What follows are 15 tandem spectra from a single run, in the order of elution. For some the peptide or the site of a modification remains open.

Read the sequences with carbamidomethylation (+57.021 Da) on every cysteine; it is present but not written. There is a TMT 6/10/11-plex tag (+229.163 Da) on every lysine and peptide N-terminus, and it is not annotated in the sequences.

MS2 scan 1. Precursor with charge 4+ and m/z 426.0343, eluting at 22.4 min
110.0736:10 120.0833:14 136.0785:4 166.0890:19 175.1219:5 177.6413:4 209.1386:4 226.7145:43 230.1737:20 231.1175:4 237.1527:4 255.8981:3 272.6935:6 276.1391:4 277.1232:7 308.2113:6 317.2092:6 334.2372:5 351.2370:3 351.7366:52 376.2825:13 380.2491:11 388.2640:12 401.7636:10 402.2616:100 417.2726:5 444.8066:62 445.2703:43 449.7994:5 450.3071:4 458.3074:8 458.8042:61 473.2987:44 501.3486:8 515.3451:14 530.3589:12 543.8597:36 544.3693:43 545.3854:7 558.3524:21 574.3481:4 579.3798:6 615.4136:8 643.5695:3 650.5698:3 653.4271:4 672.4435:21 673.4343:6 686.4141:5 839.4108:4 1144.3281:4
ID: KDTIIGAVS[-18.0106]K (prob. 0.90)
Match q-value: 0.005
Fragment matches: 402.2616 [b3++] | 458.8042 [b4++] | 351.7366 [b2++] | 544.3693 [y3] | 543.8597 [b6++] | 672.4435 [y5] | 230.1737 [intact tag] | 515.3451 [b5++] | 376.2825 [y1] | 615.4136 [y4] | 308.2113 [y4++] | 579.3798 [b7++] | 272.6935 [y3++]

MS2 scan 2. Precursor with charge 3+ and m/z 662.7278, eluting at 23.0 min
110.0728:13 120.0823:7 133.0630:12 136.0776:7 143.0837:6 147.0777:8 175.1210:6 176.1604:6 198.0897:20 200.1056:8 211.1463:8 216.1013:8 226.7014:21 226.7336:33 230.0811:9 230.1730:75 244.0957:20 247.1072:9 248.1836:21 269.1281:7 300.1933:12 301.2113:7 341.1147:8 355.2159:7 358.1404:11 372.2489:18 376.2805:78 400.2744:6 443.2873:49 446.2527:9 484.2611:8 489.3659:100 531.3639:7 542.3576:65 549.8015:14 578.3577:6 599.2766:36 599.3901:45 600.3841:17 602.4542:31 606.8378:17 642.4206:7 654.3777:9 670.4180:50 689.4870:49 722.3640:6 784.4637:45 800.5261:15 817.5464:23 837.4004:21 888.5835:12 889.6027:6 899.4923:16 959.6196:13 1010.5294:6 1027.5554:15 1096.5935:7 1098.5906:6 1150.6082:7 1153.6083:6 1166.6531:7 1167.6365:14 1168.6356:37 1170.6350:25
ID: AAAVGANN[+0.9840]QAAQSILK (prob. 0.95)
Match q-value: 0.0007
Fragment matches: 489.3659 [y2] | 376.2805 [y1] | 230.1730 [intact tag] | 542.3576 [b4] | 670.4180 [b6] | 689.4870 [y4] | 443.2873 [b3] | 784.4637 [b7] | 602.4542 [y3] | 817.5464 [y5] | 244.0957 [internal N[+0.9840]Q] | 198.0897 [internal QS-H2O] | 372.2489 [b2] | 899.4923 [b8] | 800.5261 [y5-NH3] | 1027.5554 [b9] | 959.6196 [y7] | 888.5835 [y6] | 358.1404 [internal NN[+0.9840]Q] | 230.0811 [internal NN[+0.9840]] | 200.1056 [internal QA] | 216.1013 [internal QS] | 642.4206 [a6] | 301.2113 [b1] | 1098.5906 [b10] | 400.2744 [y5-H2O++] | 143.0837 [internal AA] | 1010.5294 [b9-NH3]

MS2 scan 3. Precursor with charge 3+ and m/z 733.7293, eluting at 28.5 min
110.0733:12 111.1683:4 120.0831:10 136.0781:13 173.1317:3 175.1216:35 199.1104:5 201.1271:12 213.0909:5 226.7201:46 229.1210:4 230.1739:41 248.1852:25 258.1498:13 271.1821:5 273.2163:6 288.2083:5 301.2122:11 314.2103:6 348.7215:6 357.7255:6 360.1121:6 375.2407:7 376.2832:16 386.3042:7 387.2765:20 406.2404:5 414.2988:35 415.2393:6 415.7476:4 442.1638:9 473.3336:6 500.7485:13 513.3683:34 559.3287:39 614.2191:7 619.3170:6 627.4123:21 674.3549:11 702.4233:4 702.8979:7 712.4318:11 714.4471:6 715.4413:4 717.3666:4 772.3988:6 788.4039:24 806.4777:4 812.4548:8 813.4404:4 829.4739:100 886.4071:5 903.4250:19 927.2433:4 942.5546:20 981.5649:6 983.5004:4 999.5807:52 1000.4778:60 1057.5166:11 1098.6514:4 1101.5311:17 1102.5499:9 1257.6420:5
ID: AIVNSDLGVTPN[+0.9840]NDGDVIR (prob. 0.95)
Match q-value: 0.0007
Fragment matches: 829.4739 [b6] | 1000.4778 [y9] | 999.5807 [b8] | 230.1739 [intact tag] | 559.3287 [y5] | 175.1216 [y1] | 414.2988 [b2] | 513.3683 [b3] | 788.4039 [y7] | 627.4123 [b4] | 387.2765 [y3] | 942.5546 [b7] | 903.4250 [y8] | 1101.5311 [y10] | 258.1498 [internal GVT] | 500.7485 [y9++] | 201.1271 [internal VT] | 301.2122 [b1] | 674.3549 [y6] | 1102.5499 [y10 isotope] | 442.1638 [internal PN[+0.9840]ND] | 812.4548 [b6-NH3] | 386.3042 [a2] | 614.2191 [internal PN[+0.9840]NDGD] | 714.4471 [b5] | 981.5649 [b8-H2O] | 273.2163 [a1] | 213.0909 [internal PN[+0.9840]] | 886.4071 [y8-NH3] | 1257.6420 [y12] | 199.1104 [internal TP] | 288.2083 [y2] | 271.1821 [y2-NH3] | 229.1210 [internal DL] | 715.4413 [b5 isotope] | 1098.6514 [b9] | 173.1317 [internal VT-CO]

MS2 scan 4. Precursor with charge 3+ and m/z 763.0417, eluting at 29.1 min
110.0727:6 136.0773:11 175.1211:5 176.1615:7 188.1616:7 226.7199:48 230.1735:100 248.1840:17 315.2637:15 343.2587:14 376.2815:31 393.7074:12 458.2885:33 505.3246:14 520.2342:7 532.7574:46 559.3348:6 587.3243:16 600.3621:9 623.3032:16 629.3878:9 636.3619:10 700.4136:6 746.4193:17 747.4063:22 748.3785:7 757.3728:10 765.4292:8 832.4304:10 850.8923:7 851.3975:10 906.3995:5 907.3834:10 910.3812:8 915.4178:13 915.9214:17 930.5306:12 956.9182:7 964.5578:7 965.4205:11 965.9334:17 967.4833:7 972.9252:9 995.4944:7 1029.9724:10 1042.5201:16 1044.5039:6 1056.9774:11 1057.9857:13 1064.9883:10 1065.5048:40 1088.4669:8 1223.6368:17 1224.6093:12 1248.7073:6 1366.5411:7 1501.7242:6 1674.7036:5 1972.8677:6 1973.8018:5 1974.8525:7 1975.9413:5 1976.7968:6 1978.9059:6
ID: no reliable match

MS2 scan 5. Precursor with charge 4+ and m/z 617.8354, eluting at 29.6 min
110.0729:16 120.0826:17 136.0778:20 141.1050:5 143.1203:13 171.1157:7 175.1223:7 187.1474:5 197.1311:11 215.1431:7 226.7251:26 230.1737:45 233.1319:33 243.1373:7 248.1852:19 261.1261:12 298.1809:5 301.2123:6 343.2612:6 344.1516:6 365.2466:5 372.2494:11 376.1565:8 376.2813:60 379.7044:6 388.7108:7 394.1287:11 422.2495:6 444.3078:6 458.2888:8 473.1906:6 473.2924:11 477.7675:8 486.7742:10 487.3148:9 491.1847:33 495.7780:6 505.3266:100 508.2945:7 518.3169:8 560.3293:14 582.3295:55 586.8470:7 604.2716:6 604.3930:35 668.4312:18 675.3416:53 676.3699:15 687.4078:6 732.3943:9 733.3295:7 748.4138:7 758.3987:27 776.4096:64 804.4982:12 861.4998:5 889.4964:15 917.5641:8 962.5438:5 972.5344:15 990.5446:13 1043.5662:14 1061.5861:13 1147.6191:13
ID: AATSDTLTAPYN[+0.9840]DLEAVEK (prob. 0.90); else AATSDTLTAPYNDLEAVEK as its M+1 isotope (prob. 0.05)
A deamidated peptide is hard to tell from a heavier isotope of the unmodified one.
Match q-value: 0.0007
Fragment matches for the leading candidate: 505.3266 [y2] | 776.4096 [b6] | 376.2813 [y1] | 230.1737 [intact tag] | 604.3930 [y3] | 233.1319 [internal PY-CO] | 491.1847 [internal PYN[+0.9840]D] | 758.3987 [b6-H2O] | 136.0778 [imm. Y] | 889.4964 [b7] | 972.5344 [b8-H2O] | 560.3293 [b4] | 1043.5662 [b9-H2O] | 990.5446 [b8] | 143.1203 [internal AV-CO] | 1147.6191 [y8] | 1061.5861 [b9] | 261.1261 [internal PY] | 473.2924 [b3] | 394.1287 [internal YN[+0.9840]D] | 372.2494 [b2] | 197.1311 [internal TL-H2O] | 487.3148 [y2-H2O] | 917.5641 [y6] | 376.1565 [internal PYN[+0.9840]] | 215.1431 [internal TL] | 171.1157 [internal AV] | 243.1373 [internal LE] | 748.4138 [a6] | 508.2945 [y7-NH3++] | 301.2123 [b1] | 473.1906 [internal N[+0.9840]DLE] | 604.2716 [internal PYN[+0.9840]DL] | 344.1516 [internal N[+0.9840]DL] | 861.4998 [a7] | 962.5438 [a8] | 187.1474 [internal TL-CO]

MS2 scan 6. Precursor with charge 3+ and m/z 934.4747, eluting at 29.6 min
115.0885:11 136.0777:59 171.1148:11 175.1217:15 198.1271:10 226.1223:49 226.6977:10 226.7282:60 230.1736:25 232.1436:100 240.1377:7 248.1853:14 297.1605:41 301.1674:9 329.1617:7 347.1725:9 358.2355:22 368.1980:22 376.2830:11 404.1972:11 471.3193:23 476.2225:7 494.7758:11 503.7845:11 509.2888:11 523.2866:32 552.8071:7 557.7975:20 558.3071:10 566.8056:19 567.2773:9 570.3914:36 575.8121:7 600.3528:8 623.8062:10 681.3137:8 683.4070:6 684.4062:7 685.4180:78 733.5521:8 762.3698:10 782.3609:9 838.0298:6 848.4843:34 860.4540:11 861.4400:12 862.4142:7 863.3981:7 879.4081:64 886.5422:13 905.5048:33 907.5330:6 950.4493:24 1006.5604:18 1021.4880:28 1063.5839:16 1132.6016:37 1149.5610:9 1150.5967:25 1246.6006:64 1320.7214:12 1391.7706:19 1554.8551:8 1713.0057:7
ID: QLVDYGTGSLGAYPQAAPTNYGN[+0.9840]GR as its M+1 isotope (prob. 0.90)
Fragment matches: 232.1436 [y2] | 685.4180 [b4] | 1246.6006 [y12] | 879.4081 [y8] | 136.0777 [imm. Y] | 226.1223 [internal PQ] | 297.1605 [internal PQA] | 1132.6016 [b9-H2O] | 570.3914 [b3] | 848.4843 [b5] | 905.5048 [b6] | 1021.4880 [y10] | 1150.5967 [b9] | 230.1736 [intact tag] | 950.4493 [y9] | 471.3193 [b2] | 358.2355 [b1] | 368.1980 [internal PQAA] | 1391.7706 [b12] | 1006.5604 [b7] | 1063.5839 [b8] | 175.1217 [y1] | 1320.7214 [b11] | 404.1972 [y4] | 171.1148 [internal LG] | 623.8062 [y12++] | 198.1271 [internal PQ-CO] | 1149.5610 [y11] | 782.3609 [y7] | 347.1725 [y3] | 681.3137 [y6] | 1554.8551 [b13] | 329.1617 [y3-H2O] | 240.1377 [internal AAP] | 476.2225 [internal PTNY]

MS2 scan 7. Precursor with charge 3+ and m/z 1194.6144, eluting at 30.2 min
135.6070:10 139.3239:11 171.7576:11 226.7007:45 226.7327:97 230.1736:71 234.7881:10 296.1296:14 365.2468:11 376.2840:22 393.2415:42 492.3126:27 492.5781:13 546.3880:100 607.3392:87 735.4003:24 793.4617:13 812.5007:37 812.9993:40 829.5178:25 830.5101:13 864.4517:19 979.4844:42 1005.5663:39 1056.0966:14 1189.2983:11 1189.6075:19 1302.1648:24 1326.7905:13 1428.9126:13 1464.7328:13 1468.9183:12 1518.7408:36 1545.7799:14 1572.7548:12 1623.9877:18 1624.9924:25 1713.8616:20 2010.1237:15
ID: YVDQEDSSSTETPCEPVTEIVRPADGLK as its M+1 isotope (prob. 0.90)
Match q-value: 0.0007
Fragment matches: 546.3880 [y3] | 607.3392 [b3] | 230.1736 [intact tag] | 979.4844 [b6] | 393.2415 [b1] | 812.9993 [y13++ isotope] | 1005.5663 [y16++] | 812.5007 [y13++] | 492.3126 [b2] | 829.5178 [y6] | 1624.9924 [y13 isotope] | 735.4003 [b4] | 376.2840 [y1] | 864.4517 [b5] | 1623.9877 [y13] | 2010.1237 [y16] | 1056.0966 [y17++] | 830.5101 [y6 isotope] | 365.2468 [a1]

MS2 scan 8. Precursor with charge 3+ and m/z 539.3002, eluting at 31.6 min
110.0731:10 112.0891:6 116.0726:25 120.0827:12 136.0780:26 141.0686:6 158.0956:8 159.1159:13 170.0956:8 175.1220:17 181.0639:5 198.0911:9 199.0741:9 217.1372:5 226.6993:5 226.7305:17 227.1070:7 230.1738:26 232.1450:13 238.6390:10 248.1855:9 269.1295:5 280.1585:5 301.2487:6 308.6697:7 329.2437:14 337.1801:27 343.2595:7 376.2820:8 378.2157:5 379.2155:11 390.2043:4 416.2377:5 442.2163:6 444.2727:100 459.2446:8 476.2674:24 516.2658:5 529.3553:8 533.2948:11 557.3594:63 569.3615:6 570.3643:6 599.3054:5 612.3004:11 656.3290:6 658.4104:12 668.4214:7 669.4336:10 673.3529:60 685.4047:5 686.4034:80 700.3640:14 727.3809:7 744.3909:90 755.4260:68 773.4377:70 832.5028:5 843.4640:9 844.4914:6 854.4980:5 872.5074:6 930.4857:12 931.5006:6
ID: VDIESVAGT[-18.0106]GPFGR (prob. 0.90)
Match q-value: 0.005
Fragment matches: 444.2727 [b2] | 744.3909 [y8] | 686.4034 [b4] | 773.4377 [b5] | 755.4260 [b5-H2O] | 557.3594 [b3] | 673.3529 [y7] | 337.1801 [y7++] | 230.1738 [intact tag] | 476.2674 [y4] | 175.1220 [y1] | 329.2437 [b1] | 232.1450 [y2] | 120.0827 [imm. F] | 658.4104 [a4] | 379.2155 [y3] | 533.2948 [y5] | 238.6390 [y4++] | 198.0911 [internal GT[-18.0106]G] | 843.4640 [y9] | 158.0956 [y1-NH3] | 459.2446 [y4-NH3] | 308.6697 [y6++] | 301.2487 [a1] | 872.5074 [b6] | 112.0891 [imm. R-NH3] | 141.0686 [internal GT[-18.0106]] | 656.3290 [y7-NH3] | 854.4980 [b6-H2O] | 269.1295 [internal AGT[-18.0106]G] | 516.2658 [y5-NH3] | 599.3054 [y6-NH3]

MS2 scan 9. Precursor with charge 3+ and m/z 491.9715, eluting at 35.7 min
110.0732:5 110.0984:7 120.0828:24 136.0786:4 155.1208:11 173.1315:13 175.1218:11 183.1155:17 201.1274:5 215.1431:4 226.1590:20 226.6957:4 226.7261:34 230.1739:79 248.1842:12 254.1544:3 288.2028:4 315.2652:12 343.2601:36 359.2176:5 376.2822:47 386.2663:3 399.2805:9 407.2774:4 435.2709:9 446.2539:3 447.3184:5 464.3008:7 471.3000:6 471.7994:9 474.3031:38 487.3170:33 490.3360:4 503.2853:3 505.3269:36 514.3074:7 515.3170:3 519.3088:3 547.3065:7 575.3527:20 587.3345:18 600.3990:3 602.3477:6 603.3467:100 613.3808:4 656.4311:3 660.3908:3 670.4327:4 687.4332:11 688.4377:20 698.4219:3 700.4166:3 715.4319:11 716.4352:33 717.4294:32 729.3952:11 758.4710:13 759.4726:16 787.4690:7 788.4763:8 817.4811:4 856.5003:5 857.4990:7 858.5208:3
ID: IMEIAS[-18.0106]LEK (prob. 0.75); else IMEIASLE[-18.0106]K (prob. 0.05)
The peaks do not settle the modification site.
Fragment matches for the leading candidate: 603.3467 [b3] | 230.1739 [intact tag] | 376.2822 [y1] | 474.3031 [b2] | 343.2601 [b1] | 505.3269 [y2] | 487.3170 [y2-H2O] | 716.4352 [b4] | 688.4377 [a4] | 575.3527 [a3] | 183.1155 [internal S[-18.0106]L] | 759.4726 [a5] | 758.4710 [y5] | 315.2652 [a1] | 155.1208 [internal S[-18.0106]L-CO] | 687.4332 [y4] | 787.4690 [b5] | 856.5003 [b6] | 254.1544 [internal IAS[-18.0106]] | 698.4219 [b4-H2O] | 600.3990 [y3-H2O]

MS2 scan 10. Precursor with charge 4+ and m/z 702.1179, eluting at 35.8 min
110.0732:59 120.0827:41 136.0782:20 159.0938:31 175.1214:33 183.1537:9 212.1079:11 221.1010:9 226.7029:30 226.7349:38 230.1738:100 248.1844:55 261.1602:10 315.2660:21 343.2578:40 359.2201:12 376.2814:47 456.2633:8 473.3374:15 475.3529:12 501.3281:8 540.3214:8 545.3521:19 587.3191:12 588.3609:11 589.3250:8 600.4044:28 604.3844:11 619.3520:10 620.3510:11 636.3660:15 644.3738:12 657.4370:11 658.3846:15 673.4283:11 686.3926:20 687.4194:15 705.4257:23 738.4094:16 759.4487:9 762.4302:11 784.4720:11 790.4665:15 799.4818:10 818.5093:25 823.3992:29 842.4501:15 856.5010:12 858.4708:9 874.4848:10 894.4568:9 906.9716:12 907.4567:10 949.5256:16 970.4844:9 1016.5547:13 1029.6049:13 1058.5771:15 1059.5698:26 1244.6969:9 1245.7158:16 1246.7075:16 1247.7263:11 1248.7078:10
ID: EPMVIGHECAGIIEEVGEEVK, carrying a sodium ion in place of a proton (+21.982 Da) at an undetermined site (prob. 0.90)
Fragment matches: 230.1738 [intact tag] | 110.0732 [imm. H] | 376.2814 [y1] | 686.3926 [b4] | 790.4665 [y5] | 842.4501 [y13++] | 856.5010 [b6] | 359.2201 [b1] | 587.3191 [b3] | 906.9716 [y14++] | 475.3529 [y2] | 762.4302 [y12++] | 799.4818 [b5] | 894.4568 [b14++]

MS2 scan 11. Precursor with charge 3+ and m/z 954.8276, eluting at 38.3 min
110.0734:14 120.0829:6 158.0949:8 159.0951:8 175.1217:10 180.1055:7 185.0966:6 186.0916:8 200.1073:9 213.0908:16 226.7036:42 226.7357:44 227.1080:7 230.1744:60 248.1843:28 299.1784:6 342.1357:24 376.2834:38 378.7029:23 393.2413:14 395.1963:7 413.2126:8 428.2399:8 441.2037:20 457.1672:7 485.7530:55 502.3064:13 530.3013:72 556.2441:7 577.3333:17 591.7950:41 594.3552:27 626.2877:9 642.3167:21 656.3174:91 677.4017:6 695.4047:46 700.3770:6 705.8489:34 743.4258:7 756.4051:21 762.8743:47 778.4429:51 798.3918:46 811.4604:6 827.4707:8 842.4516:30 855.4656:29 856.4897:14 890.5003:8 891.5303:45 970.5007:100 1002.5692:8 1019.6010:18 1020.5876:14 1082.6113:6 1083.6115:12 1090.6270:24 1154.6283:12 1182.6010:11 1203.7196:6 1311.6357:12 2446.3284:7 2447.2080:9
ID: YHPEVDPDEVNALAQLM[+15.9949]TW[+31.9898]K (prob. 0.90)
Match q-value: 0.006
Fragment matches: 970.5007 [b6] | 656.3174 [b9++] | 530.3013 [b2] | 230.1744 [intact tag] | 485.7530 [b6++] | 778.4429 [y4-CH4SO] | 762.8743 [b11++] | 695.4047 [y3] | 798.3918 [b12++] | 891.5303 [y5-CH4SO] | 591.7950 [b8++] | 376.2834 [y1] | 705.8489 [b10++] | 842.4516 [y4] | 855.4656 [b5] | 594.3552 [y2] | 342.1357 [internal PDE] | 1090.6270 [y7-CH4SO] | 378.7029 [b4++] | 756.4051 [b4] | 441.2037 [internal PEVD] | 1019.6010 [y6-CH4SO] | 577.3333 [y2-NH3] | 213.0908 [internal DP] | 110.0734 [imm. H] | 393.2413 [b1] | 1020.5876 [y6-CH4SO isotope] | 502.3064 [a2] | 1311.6357 [b9] | 1154.6283 [y7] | 1182.6010 [b8] | 200.1073 [internal AQ] | 626.2877 [internal PDEVNA] | 827.4707 [a5] | 158.0949 [internal NA-CO] | 428.2399 [b5++] | 413.2126 [y4-NH3++] | 159.0951 [imm. W] | 186.0916 [internal NA] | 457.1672 [internal DPDE] | 227.1080 [internal PE] | 1203.7196 [y8-CH4SO] | 185.0966 [internal DP-CO] | 299.1784 [internal NAL] | 677.4017 [y3-H2O]

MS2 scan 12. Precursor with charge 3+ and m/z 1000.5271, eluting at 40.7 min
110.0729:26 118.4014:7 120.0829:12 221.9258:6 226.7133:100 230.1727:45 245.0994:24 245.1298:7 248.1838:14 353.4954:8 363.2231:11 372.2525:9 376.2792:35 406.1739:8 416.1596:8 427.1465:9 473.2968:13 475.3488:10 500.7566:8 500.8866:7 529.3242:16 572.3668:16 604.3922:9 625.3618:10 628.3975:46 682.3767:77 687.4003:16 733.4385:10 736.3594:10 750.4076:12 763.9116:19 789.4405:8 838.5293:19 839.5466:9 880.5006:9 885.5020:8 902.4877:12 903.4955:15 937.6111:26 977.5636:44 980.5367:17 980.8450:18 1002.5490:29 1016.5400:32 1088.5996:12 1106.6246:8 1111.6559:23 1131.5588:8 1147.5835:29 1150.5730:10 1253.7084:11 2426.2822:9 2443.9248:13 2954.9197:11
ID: AATVDTNNMPM[+15.9949]TGVVFQPFEEVK (prob. 0.95)
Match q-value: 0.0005
Fragment matches: 230.1727 [intact tag] | 977.5636 [y6] | 376.2792 [y1] | 1016.5400 [b8] | 1147.5835 [b9] | 687.4003 [b5] | 572.3668 [b4] | 473.2968 [b3] | 1088.5996 [y7-NH3] | 902.4877 [b7] | 120.0829 [imm. F] | 475.3488 [y2] | 733.4385 [y4] | 604.3922 [y3] | 372.2525 [b2] | 880.5006 [y5]

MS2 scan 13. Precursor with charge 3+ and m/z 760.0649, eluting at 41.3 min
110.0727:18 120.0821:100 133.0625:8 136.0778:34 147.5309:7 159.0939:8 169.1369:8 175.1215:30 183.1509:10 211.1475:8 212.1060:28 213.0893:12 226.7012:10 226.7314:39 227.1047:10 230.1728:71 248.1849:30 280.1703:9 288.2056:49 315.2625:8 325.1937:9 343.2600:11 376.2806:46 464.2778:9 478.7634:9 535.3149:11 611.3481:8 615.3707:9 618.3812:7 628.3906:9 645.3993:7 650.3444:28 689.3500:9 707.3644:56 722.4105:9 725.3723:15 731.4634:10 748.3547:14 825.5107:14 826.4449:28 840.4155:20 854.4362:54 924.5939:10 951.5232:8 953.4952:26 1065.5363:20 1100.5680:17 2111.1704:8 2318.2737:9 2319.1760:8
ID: SFADGFPNLFIN[+0.9840]NAHDIR (prob. 0.95)
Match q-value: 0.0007
Fragment matches: 120.0821 [imm. F] | 230.1728 [intact tag] | 707.3644 [b5] | 854.4362 [b6] | 288.2056 [y2] | 175.1215 [y1] | 650.3444 [b4] | 826.4449 [a6] | 212.1060 [internal PN] | 953.4952 [y8] | 1065.5363 [b8] | 840.4155 [y7] | 110.0727 [imm. H] | 1100.5680 [y9] | 725.3723 [y6] | 535.3149 [b3] | 464.2778 [b2] | 325.1937 [internal PNL] | 689.3500 [b5-H2O]

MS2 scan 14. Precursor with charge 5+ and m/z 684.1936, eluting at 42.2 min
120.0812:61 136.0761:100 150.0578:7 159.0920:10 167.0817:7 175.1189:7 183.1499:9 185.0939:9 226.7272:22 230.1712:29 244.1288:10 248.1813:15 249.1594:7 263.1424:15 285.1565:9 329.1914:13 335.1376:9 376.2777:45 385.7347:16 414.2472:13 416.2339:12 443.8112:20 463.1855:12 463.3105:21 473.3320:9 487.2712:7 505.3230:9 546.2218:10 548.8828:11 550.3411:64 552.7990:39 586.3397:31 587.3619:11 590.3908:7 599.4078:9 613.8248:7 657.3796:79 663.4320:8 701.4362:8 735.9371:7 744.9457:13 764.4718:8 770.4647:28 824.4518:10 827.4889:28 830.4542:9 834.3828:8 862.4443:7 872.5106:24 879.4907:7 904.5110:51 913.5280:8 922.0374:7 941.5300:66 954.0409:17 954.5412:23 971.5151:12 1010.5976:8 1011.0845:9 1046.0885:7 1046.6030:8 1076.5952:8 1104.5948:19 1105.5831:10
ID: VISKPLTM[+15.9949]GSFGDVLAVPSYDTISSK as its M+1 isotope (prob. 0.99)
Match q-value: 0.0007
Fragment matches: 136.0761 [imm. Y] | 550.3411 [y3] | 120.0812 [imm. F] | 904.5110 [b13++] | 376.2777 [y1] | 230.1712 [intact tag] | 954.5412 [b14++ isotope] | 463.3105 [y2] | 443.8112 [b4++] | 954.0409 [b14++] | 744.9457 [b10++] | 463.1855 [internal PSYD] | 548.8828 [b6++] | 185.0939 [internal PS] | 1011.0845 [b15++ isotope] | 599.4078 [b7++] | 701.4362 [b9++] | 663.4320 [y4] | 1046.6030 [b16++ isotope] | 1010.5976 [b15++] | 764.4718 [y5] | 613.8248 [y9++] | 879.4907 [y6] | 590.3908 [b7-H2O++] | 1046.0885 [b16++] | 167.0817 [internal PS-H2O] | 735.9371 [b10-H2O++]

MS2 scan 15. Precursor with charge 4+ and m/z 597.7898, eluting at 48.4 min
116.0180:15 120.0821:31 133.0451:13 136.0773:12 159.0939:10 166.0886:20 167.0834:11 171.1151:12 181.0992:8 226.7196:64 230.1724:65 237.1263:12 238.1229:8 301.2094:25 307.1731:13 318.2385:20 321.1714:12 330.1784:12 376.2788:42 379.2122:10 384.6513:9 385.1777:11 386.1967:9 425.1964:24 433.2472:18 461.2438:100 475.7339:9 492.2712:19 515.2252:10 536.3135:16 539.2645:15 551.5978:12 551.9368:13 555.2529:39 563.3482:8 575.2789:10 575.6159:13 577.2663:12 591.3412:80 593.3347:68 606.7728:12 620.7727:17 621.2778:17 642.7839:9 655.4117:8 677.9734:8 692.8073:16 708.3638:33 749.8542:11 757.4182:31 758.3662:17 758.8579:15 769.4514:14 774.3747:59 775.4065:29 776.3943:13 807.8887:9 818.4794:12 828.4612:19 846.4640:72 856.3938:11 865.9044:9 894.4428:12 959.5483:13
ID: ACPTDVLEMIPWDGCK with a calcium ion in place of two protons (+37.947 Da) (unlocalised) (prob. 0.90)
Fragment matches: 461.2438 [b2] | 593.3347 [y3] | 230.1724 [intact tag] | 774.3747 [b5] | 376.2788 [y1] | 708.3638 [y4] | 301.2094 [b1] | 433.2472 [a2] | 536.3135 [y2] | 692.8073 [y9-H2O++] | 133.0451 [imm. C(cam)] | 894.4428 [y5] | 856.3938 [y12-H2O++] | 159.0939 [imm. W] | 807.8887 [y11++]

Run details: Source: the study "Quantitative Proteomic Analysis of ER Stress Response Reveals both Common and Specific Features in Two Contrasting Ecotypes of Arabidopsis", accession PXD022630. Sample species: Arabidopsis thaliana. The study compares the proteome response to endoplasmic reticulum stress, induced by tunicamycin, in seedlings of two Arabidopsis ecotypes (Col and Ler) differing in stress sensitivity, with a bzip28 bzip60 double mutant in the Col background as a further control. Untreated and treated seedlings were analysed in three biological replicates using TMT isobaric labelling, so each run holds a mix of conditions. Sample details: material: whole seedlings. enzyme=trypsin. Precursors were fragmented using HCD; instrument: Q Exactive.